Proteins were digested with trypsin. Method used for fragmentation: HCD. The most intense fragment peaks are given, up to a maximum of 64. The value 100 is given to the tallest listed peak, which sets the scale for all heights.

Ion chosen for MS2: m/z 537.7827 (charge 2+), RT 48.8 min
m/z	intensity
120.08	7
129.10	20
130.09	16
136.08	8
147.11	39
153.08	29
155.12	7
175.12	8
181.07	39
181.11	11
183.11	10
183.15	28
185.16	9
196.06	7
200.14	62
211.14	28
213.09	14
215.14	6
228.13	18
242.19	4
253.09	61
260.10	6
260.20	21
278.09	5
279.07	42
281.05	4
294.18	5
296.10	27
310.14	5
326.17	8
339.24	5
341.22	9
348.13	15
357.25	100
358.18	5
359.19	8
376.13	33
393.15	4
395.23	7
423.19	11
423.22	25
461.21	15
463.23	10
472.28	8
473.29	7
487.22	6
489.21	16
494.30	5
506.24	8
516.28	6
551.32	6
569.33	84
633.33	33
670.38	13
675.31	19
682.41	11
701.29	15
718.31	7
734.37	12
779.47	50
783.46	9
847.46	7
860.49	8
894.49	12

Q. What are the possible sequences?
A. [+43.0058]-HDPLPDPLK
Conf.: almost certain

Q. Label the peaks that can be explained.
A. y1-H2O (129.10); y1-NH3 (130.09); y1 (147.11); a1 (153.08); b1 (181.07); int PL-CO (183.15); int PL (211.14); int DP (213.09); y2-H2O (242.19); y2 (260.20); b2-H2O (278.09); b2 (296.10); int PDP (310.14); int DPL (326.17); y3-H2O (339.24); y3 (357.25); b3 (393.15); int DPLP (423.22); y4 (472.28); b4 (506.24); y5-H2O (551.32); y5 (569.33); y6 (682.41); b6 (718.31); y7 (779.47); y8 (894.49)

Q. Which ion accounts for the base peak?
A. Peak m/z 357.25 -> y3: the last 3 residues (PLK), charge 1+.

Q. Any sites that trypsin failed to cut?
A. No, none.